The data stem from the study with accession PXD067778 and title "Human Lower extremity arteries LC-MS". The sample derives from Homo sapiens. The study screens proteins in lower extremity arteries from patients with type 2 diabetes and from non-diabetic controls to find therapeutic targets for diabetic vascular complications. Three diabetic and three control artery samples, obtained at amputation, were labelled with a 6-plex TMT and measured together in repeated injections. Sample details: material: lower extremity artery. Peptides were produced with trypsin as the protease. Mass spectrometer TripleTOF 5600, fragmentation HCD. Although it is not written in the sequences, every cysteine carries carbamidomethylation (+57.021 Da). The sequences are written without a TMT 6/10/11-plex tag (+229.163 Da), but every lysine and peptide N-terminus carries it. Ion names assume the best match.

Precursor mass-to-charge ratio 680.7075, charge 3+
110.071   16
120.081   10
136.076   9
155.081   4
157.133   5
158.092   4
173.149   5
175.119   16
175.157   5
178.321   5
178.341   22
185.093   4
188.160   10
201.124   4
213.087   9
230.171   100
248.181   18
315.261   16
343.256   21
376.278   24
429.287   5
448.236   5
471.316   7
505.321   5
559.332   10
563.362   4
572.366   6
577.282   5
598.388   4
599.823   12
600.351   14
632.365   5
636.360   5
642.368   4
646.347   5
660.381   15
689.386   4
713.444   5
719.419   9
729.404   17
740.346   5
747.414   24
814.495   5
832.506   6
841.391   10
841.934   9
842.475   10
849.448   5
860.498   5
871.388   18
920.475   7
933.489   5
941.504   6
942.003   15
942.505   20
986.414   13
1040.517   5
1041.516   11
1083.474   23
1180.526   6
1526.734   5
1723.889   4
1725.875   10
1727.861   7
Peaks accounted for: no assignments
Best hit: none found